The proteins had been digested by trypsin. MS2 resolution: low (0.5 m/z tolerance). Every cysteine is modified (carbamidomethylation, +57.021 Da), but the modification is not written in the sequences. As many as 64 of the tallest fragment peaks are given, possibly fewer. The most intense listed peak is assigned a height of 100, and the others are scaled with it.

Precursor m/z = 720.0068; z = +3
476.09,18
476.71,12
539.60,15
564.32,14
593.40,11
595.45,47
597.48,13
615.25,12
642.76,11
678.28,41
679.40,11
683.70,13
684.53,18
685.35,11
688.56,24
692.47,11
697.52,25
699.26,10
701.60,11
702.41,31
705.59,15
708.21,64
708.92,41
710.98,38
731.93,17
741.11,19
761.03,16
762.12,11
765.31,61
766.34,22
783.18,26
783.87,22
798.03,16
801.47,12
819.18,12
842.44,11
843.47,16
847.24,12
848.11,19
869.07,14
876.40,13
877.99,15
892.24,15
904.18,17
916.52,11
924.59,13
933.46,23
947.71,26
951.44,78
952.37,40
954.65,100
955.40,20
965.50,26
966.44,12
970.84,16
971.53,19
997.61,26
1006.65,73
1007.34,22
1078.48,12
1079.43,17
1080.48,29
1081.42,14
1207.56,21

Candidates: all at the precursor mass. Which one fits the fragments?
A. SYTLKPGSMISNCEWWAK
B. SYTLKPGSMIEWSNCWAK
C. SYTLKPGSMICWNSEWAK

B
Looking at matched b and y ions, we get 13 for A, 22 for B and 13 for C.

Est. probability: 99%
Explained peaks: y16++ 954.65 | y7 951.44 | b17++ 1006.65 | y6 765.31 | b11-H2O++ 595.45 | y5 678.28 | y7 M+1 952.37 | y8 1080.48 | b9 965.50 | b17-H2O++ 997.61 | b12++ or y11-H2O++ 697.52 | y6 M+1 766.34 | b11 1207.56 | b13++ 741.11 | y15++ 904.18 | b16++ 970.84 | b14++ 798.03 | b15++ 877.99 | y4 564.32 | b15-H2O++ 869.07 | y8 M+1 1081.42 | y9++ 597.48 | b9 M+1 966.44 | b10 1078.48 | b5 593.40 | y5 M+1 679.40